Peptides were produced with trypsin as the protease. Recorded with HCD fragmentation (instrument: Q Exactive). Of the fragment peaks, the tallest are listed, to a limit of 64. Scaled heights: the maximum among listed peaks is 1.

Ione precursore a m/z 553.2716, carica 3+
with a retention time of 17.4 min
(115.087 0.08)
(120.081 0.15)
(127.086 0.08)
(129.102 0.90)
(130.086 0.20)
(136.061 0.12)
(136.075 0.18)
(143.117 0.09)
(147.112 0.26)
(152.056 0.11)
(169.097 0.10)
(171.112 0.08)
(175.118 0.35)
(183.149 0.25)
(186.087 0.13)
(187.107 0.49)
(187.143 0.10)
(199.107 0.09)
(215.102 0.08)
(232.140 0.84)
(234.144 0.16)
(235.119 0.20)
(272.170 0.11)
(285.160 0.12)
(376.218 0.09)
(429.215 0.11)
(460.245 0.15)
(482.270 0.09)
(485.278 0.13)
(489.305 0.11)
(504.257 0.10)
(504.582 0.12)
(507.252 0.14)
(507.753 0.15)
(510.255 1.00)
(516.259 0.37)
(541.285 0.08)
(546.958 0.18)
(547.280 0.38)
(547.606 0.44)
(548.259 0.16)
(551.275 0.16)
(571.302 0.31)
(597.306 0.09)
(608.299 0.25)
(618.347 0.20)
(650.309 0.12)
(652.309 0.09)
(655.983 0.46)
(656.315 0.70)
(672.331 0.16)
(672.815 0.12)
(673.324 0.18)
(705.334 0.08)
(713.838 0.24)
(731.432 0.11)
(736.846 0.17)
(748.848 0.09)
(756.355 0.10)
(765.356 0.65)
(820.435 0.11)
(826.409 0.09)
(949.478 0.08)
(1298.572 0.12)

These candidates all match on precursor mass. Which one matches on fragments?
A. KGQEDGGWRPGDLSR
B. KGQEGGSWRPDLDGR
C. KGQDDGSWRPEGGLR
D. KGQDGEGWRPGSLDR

B = KGQEGGSWRPDLDGR. Matched b and y ions by option: 6 for A, 11 for B, 5 for C and 6 for D.

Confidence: very high
What each peak is: 169.097 b2-17, 175.118 y1, 232.140 y2, 460.245 y4, 482.270 int(RPDL), 507.753 y8^2, 551.275 y9^2, 608.299 y11^2, 672.331 y6, 672.815 y12^2, 713.838 b13^2, 736.846 y13^2, 756.355 y14-18^2, 765.356 y14^2